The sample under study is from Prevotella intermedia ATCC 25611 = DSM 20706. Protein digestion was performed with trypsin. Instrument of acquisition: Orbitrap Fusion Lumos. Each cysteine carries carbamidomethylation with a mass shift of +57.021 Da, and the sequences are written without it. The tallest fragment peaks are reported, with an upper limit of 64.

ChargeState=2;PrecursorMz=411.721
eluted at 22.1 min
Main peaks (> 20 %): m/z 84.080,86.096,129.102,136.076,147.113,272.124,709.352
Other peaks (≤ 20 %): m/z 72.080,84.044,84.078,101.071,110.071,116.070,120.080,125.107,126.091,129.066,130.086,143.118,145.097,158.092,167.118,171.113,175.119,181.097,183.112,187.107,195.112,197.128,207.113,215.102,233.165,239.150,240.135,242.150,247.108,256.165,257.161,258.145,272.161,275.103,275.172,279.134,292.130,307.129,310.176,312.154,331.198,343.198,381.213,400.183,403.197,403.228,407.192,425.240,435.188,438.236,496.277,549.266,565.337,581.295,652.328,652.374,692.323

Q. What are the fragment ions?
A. imm(L/I) = 86.096; imm(Y) = 136.076; y1-H2O = 129.102; y1 = 147.113; y6 = 709.352; internal GAE(+14.02) = 272.124; imm(K-NH3) = 84.080; y1-NH3 = 130.086; y2-NH3 = 258.145; b2 = 171.113; y3 = 438.236; a2 = 143.118; internal YQ = 292.130; y2 = 275.172; y2-H2O = 257.161; y4 = 581.295; imm(Q) = 101.071; internal E(+14.02)YQ = 435.188; internal AE(+14.02) = 215.102; y5 = 652.328; internal AE(+14.02)-CO = 187.107; imm(Q-NH3) = 84.044; y6-NH3 = 692.323; b3 = 242.150; internal E(+14.02)Y-CO = 279.134; internal E(+14.02)Y = 307.129; internal GA = 129.066

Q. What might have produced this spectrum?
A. LGAE(+14.02)YQK
Confidence: fairly high
Runners-up: nothing close

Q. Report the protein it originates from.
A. OmpH family outer membrane protein (CLI71_11440, A0A2A6ECJ3), residues 129 to 135 (shared; other genes: 2).

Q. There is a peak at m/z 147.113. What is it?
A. The annotation at m/z 147.113 is y1, which stands for the last residue (K), charge 1+.